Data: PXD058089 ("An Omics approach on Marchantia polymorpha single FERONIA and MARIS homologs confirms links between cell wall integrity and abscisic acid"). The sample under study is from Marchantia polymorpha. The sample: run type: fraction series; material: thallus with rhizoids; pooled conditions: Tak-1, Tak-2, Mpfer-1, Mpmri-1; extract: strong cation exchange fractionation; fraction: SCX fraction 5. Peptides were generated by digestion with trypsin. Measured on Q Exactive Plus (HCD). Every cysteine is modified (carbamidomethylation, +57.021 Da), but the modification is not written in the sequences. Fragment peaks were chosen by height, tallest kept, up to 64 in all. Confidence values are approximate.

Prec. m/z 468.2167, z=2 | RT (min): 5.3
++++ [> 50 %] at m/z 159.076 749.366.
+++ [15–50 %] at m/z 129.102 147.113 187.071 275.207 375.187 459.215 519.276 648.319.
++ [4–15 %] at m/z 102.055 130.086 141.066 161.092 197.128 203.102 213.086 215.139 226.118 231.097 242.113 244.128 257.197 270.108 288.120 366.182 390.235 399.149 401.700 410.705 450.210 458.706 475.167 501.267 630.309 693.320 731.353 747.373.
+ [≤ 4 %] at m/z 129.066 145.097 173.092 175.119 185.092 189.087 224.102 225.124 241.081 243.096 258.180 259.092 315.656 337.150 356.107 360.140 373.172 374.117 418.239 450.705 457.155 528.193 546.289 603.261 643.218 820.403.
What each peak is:
147.113,y1
275.207,y2
390.235,y3
519.276,y4
648.319,y5
749.366,y6
375.187,y6++
820.403,y7
410.705,y7++
187.071,b2
288.120,b3
129.102,y1-H2O
130.086,y1-NH3
257.197,y2-H2O
258.180,y2-NH3
501.267,y4-H2O
630.309,y5-H2O
315.656,y5-H2O++
731.353,y6-H2O
366.182,y6-H2O++
401.700,y7-H2O++
270.108,b3-H2O
399.149,b4-H2O
528.193,b5-H2O
643.218,b6-H2O
159.076,a2
459.215,parent-H2O++
145.097,int AT-CO
173.092,int AT
203.102,int TE-CO
213.086,int TE-H2O
231.097,int TE
241.081,int EE-H2O
244.128,int DK
259.092,int EE
356.107,int EED-H2O
360.140,int TEE
373.172,int EDK
374.117,int EED
475.167,int TEED
102.055,imm E
Proposed peptide: DATEEDKK
Probability: 0.90
Modified residues: none
Matched intensity: 85%
Cleavages seen: 7 of 7
From protein: 40S ribosomal protein S8 (AXG93_4343s1180, A0A176VVF4)
Taxon: Marchantia polymorpha
Precursor neutral mass: 934.419 Da
Termini: one end was not made by the enzyme
Order not fixed by the main ion series: none